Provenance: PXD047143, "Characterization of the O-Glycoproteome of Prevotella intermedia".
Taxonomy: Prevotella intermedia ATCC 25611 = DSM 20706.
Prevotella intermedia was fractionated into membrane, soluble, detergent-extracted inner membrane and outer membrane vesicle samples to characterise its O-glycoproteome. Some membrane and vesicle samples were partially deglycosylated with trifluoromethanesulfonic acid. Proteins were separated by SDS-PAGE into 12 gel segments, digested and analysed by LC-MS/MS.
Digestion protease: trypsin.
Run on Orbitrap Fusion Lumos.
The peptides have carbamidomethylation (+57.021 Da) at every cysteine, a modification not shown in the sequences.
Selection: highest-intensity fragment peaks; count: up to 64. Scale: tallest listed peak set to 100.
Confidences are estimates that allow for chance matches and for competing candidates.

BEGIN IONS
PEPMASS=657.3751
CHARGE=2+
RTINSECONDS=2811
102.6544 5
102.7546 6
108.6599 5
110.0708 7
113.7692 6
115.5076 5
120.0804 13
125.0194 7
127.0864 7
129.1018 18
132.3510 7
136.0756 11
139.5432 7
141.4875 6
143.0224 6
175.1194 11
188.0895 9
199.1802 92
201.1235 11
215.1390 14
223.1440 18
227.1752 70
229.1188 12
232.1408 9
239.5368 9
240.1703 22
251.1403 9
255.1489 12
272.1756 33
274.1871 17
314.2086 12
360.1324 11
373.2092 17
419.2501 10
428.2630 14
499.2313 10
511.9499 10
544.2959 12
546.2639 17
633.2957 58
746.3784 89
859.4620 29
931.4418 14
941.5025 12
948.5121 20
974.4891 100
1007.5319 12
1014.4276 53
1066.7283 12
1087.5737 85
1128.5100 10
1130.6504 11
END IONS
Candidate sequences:
1) LILDLISANEGR - secure
Modified residues: none
Theoretical neutral mass: 1312.7351 Da
Explained intensity: 56%
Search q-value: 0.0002
Order taken from the database: A8-E10
Ion assignments:
175.1194 y1+
199.1802 a2+
201.1235 IS internal
227.1752 b2+
229.1188 LD internal
232.1408 y2+
314.2086 LIS internal
544.2959 y10++
546.2639 y5+
633.2957 y6+
746.3784 y7+
859.4620 y8+
974.4891 y9+
1087.5737 y10+